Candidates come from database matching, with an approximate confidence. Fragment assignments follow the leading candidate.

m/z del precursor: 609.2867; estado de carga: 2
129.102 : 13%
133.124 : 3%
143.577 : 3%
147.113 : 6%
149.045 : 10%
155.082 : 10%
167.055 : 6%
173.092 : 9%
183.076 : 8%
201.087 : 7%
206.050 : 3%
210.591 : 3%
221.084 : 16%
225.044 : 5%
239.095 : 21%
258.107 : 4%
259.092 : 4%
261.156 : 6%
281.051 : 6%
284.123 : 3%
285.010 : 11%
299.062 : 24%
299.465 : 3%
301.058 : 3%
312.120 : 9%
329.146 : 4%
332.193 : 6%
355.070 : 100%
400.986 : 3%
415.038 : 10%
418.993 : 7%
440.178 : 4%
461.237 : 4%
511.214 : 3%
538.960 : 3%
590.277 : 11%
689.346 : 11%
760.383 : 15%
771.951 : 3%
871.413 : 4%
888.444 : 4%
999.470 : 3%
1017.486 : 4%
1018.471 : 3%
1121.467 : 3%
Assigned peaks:
y1 +K	147.113
y2 +N	261.156
y3 +A	332.193
y4 +E	461.237
y5 +E	590.277
y6 +V	689.346
y7 +A	760.383
y8 +Q	888.444
y9 +E	1017.486
b2 +EA	201.087
y1-H2O	129.102
y8-NH3	871.413
y9-H2O	999.470
b2-H2O	183.076
b3-H2O	312.120
b4-H2O	440.178
b5-H2O	511.214
a2	173.092
internal AEQ	329.146
Assignment: EAEQAVEEANK
Assignment confidence: 0.99
PTMs: none
Precursor mass error: +1.4 ppm
Matched intensity: 33%
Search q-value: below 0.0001
Source protein: Calcium-regulated actin-bundling protein C-terminal domain-containing protein (EHI_004550, C4LYR5)
Residues: 352-362
Organism: Entamoeba histolytica
Observed mass: 1216.559 Da
Residues the ladder does not order: E1-A2

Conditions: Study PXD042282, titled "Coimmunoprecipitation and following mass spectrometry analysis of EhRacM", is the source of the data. organism=Entamoeba histolytica HM-1:IMSS. Experimental condition: strain: HM-1:IMSS; material: trophozoites; genotype: HA-EhRacM overexpression; treatment: DSP crosslinking; medium: BIS medium; extract: anti-HA co-immunoprecipitation eluate. The peptides result from digestion with trypsin. Tandem mass spectra were obtained on Orbitrap Fusion Lumos.